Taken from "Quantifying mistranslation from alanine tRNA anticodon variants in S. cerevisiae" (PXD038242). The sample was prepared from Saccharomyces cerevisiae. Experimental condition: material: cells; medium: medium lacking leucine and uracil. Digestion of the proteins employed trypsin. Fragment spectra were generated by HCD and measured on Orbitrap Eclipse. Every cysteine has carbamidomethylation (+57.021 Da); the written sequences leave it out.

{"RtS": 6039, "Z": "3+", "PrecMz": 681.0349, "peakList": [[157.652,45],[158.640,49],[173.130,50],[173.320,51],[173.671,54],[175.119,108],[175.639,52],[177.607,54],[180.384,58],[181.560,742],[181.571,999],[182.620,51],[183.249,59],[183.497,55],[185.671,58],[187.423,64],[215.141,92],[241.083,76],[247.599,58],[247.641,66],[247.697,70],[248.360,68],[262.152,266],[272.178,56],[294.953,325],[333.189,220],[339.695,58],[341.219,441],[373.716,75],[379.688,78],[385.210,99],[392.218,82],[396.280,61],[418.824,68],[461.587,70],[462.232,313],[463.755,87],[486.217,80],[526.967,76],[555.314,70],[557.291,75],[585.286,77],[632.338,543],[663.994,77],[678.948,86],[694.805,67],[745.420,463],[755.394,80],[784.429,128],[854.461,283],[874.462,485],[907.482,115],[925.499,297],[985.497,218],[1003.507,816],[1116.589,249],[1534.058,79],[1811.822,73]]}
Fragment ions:
y8 1003.507
y5 632.338
y7 874.462
y6 745.420
b3 341.219
y4 462.232
b9 925.499
b8 854.461
y2 262.152
y9 1116.589
y3 333.189
y8-H2O 985.497
b9-H2O 907.482
y1 175.119
int. K(+42.01)VD 385.210
b7++ 392.218
b5 555.314
Ranking:
1. GIK(+42.01)VDLDAAIEELK(+42.01)EASR [strong]
Mods: acetylation on K3 and acetylation on K14; Calculated mass: 2040.0739 Da; Error: +4.4 ppm; Bond coverage: 13 of 17; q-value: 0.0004; Protein match: Sulfite reductase [NADPH] flavoprotein component (MET10, P39692); Location: 1012-1029; Organism: Saccharomyces cerevisiae